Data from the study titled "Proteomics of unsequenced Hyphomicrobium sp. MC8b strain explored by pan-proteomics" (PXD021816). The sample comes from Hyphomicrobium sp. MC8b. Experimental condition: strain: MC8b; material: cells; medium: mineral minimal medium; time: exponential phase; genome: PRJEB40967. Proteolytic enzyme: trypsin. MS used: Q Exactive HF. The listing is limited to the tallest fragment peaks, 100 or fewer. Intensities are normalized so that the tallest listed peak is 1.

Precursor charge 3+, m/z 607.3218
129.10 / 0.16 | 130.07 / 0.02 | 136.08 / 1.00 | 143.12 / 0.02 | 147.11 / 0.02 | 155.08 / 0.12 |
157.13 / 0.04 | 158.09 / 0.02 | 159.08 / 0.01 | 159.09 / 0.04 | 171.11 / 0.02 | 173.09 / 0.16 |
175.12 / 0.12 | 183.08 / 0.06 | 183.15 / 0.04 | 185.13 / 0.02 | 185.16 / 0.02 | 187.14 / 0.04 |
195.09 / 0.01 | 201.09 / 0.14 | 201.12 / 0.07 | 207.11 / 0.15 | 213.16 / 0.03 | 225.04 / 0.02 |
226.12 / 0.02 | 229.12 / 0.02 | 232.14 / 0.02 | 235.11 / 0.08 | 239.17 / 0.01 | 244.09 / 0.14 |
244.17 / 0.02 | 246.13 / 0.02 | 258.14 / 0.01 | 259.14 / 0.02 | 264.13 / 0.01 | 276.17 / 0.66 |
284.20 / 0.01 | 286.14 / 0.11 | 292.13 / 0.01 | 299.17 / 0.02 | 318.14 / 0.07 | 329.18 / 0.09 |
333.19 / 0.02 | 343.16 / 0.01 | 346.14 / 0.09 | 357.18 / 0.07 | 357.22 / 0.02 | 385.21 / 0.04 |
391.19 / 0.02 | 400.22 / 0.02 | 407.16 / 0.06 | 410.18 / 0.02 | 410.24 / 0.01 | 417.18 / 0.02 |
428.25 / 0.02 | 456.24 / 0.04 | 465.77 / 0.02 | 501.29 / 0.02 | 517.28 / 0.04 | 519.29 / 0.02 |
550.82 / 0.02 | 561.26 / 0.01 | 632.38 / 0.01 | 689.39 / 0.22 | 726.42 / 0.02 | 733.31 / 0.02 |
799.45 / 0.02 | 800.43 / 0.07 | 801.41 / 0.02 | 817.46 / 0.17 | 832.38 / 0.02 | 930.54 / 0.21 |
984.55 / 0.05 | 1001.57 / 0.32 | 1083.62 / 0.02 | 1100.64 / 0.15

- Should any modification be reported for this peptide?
  None to report.

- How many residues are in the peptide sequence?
  17 residues long.

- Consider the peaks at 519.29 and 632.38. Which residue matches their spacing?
  The two peaks differ by 113.09; this matches leucine or isoleucine (L/I), residue mass 113.08.

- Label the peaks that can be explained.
  y1 +R at 175.12; y2 +T at 276.17; y3 +D at 391.19; y4 +K at 519.29; y5 +L at 632.38; y6 +G at 689.39; y7 +Q at 817.46; y8 +L at 930.54; y8^2+ at 465.77; y9 +A at 1001.57; y9^2+ at 501.29; y10 +V at 1100.64; y10^2+ at 550.82; b2 +EA at 201.09; y1-NH3 at 158.09; y2-NH3 at 259.14; y7-H2O at 799.45; y7-NH3 at 800.43; y7-H2O^2+ at 400.22; y9-NH3 at 984.55; y10-NH3 at 1083.62; b2-H2O at 183.08; b3-H2O at 346.14; b4-H2O at 417.18; a2 at 173.09; VA-CO internal at 143.12; AL-CO internal at 157.13; VA internal at 171.11; AL internal at 185.13; IV-CO internal at 185.16; DI-CO internal at 201.12; AY-CO internal at 207.11; IV internal at 213.16; DI internal at 229.12; AY internal at 235.11; AGD internal at 244.09; IVA internal at 284.20; GDI internal at 286.14; YAG internal at 292.13; LQG internal at 299.17; AGDI internal at 357.18; GDIV internal at 385.21; YAGD internal at 407.16; Y immonium at 136.08

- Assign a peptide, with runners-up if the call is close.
  1. EAYAGDIVALQGLKDTR 99%

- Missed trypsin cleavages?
  n = 1; after K14.

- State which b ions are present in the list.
  b2.

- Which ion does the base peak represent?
  m/z 136.08 is labelled Y immonium, which refers to the immonium ion of tyrosine.